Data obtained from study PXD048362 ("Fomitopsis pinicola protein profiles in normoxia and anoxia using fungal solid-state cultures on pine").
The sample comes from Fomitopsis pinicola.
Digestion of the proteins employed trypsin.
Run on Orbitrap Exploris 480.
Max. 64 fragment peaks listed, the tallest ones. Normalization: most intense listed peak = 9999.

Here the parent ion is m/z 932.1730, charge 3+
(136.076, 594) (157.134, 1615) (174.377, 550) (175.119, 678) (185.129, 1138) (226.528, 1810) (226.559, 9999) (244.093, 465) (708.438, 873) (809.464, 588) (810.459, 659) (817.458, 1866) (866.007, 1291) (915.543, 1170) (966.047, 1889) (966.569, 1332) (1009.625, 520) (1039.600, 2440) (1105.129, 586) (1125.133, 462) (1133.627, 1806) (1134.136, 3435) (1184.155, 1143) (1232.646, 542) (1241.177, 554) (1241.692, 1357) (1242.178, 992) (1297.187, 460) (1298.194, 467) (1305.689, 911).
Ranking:
1. ALENTGMFTVLSDIHRPVAGLLNVAR | 99%
Modifications: none
Calculated mass: 2793.4960 Da
Mass error: +0.4 ppm
Precursor neutral mass: 2793.497 Da
Order not fixed by the main ion series: A1-L2, F8-T9, S12-D13, I14-R16, P17-A25
Marked peaks: 1134.14 [y21^2 13C] | 1039.60 [y19^2] | 1133.63 [y21^2] | 157.13 [a2] | 866.01 [y16^2] | 915.54 [y17^2] | 1184.16 [y22^2] | 185.13 [b2] | 1305.69 [y24^2] | 708.44 [y13^2] | 175.12 [y1] | 809.46 [y15^2] | 1105.13 [y20^2] | 1241.18 [y23^2] | 1232.65 [y23-NH3^2] | 1009.63 [y10] | 244.09 [int. EN] | 1125.13 [y21-NH3^2] | 1297.19 [y24-NH3^2]